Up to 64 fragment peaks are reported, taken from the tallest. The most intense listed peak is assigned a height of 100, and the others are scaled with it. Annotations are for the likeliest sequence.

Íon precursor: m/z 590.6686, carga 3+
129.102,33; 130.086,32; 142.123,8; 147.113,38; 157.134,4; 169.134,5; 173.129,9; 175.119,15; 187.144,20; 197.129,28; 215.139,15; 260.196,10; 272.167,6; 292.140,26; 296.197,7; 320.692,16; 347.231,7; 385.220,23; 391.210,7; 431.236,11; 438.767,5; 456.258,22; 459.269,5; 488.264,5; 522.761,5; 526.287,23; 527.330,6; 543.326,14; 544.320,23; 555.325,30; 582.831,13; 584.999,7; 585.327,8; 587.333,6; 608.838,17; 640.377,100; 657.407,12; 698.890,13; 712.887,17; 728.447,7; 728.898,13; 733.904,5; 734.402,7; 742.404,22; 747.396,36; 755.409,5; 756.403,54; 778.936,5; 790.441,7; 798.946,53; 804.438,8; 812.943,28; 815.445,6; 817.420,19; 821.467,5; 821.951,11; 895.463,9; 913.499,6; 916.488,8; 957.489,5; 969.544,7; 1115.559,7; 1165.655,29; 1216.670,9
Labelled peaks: 175.119 -> y1; 187.144 -> a2; 197.129 -> b2-18; 215.139 -> b2; 272.167 -> y5^2; 292.140 -> int. PGH; 296.197 -> b3-18; 320.692 -> y6^2; 391.210 -> int. VPGH; 488.264 -> int. PGHPV; 526.287 -> y10-17^2; 543.326 -> y5; 584.999 -> precursor-17^3; 587.333 -> b6-18; 640.377 -> y6; 728.898 -> y14^2; 755.409 -> y7; 969.544 -> y9; 1165.655 -> y11
Top hit: ITVPGHPVTLDPPATVR (0.99)
Modified residues: none
Precursor mass error: +0.2 ppm
Explained intensity: 34%
Protein match: Acyl-CoA transferases/carnitine dehydratase (FRAAL4675, Q0RGR9)
Position in protein: 352-368
Species: Frankia alni
Precursor neutral mass: 1768.984 Da
Probable co-eluting peptide: RLDAVPGADRLPYSLK (3+), giving 147.113 -> y1; 260.196 -> y2; 347.231 -> y3; 385.220 -> b3; 456.258 -> b4; 555.325 -> b5; 895.463 -> b9; 1216.670 -> y11

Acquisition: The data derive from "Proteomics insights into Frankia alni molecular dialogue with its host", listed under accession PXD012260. Sample species: Frankia alni ACN14a. The proteins had been digested by trypsin. Acquired on Q Exactive.